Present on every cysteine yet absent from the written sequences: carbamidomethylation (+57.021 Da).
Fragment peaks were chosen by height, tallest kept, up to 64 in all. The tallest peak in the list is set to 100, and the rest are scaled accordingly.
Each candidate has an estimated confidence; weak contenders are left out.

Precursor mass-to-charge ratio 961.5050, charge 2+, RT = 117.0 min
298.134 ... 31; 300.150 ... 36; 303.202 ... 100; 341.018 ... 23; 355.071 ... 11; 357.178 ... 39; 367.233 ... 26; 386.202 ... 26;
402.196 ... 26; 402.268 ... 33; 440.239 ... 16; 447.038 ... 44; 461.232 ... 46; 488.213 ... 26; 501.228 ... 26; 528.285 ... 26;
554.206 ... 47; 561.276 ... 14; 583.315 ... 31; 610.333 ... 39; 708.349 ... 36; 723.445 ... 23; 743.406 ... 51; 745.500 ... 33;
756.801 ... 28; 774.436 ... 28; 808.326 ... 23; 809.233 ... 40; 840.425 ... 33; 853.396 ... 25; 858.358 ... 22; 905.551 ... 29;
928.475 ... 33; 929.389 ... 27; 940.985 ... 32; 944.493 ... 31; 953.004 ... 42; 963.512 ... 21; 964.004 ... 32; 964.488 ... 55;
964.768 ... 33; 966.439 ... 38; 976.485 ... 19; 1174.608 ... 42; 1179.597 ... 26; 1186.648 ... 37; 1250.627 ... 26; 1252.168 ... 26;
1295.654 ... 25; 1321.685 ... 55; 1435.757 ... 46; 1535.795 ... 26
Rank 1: APAFTIAANAGYDGSLVVGK
Conf.: very likely
Runners-up: none
Modifications: none; Elemental formula: C87H136N22O27; Error: +0.5 ppm; Intensity explained: 28%; Cleavages seen: 8 of 19; Measured neutral mass: 1920.995 Da
Peak labels:
- 303.202: y3
- 402.268: y4
- 774.436: y8
- 1179.597: y12
- 1250.627: y13
- 1321.685: y14
- 1535.795: y16
- 743.406: b8
- 928.475: b10
- 583.315: b6-18
- 840.425: b9-17
- 953.004: prec-17^2

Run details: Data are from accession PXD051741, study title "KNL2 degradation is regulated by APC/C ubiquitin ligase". This one is from Arabidopsis thaliana. Digestion protease: trypsin. Mass spectrometer used: maXis.